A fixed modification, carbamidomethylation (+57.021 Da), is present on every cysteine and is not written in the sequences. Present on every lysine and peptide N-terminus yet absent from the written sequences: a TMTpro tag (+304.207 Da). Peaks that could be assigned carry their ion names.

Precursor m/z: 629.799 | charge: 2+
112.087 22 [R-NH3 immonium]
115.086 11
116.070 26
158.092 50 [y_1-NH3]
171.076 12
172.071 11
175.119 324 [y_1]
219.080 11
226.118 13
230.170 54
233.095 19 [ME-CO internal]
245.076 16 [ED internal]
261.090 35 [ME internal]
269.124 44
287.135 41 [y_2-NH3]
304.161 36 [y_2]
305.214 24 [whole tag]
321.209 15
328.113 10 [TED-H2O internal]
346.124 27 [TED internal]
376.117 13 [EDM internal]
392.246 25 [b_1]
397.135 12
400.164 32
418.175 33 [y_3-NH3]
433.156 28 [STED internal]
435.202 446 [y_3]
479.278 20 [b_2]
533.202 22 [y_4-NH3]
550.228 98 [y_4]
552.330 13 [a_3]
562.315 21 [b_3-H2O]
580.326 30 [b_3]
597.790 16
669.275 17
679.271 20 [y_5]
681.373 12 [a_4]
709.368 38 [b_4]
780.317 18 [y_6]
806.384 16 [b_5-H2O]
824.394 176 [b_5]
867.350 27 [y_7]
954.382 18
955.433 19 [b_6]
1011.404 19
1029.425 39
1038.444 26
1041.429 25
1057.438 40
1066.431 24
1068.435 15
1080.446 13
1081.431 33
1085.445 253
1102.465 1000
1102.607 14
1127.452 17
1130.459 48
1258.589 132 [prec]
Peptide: SSTEDMER
Estimated probability: 0.99
Modifications: only the fixed ones
Formula: C43[13C]7H84N12[15N]2O21S
Monoisotopic mass: 1257.5832 Da
Cleavages seen: 7 of 7
Protein's organism: Mus musculus
Neutral mass: 1257.583 Da

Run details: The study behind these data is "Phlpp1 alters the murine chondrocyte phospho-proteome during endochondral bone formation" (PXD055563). The sample was taken from Mus musculus. Recorded for this sample: material: chondrocytes; extract: total protein (unenriched); fraction: 05. The proteins were cleaved with trypsin. Data acquired on Orbitrap Fusion Lumos.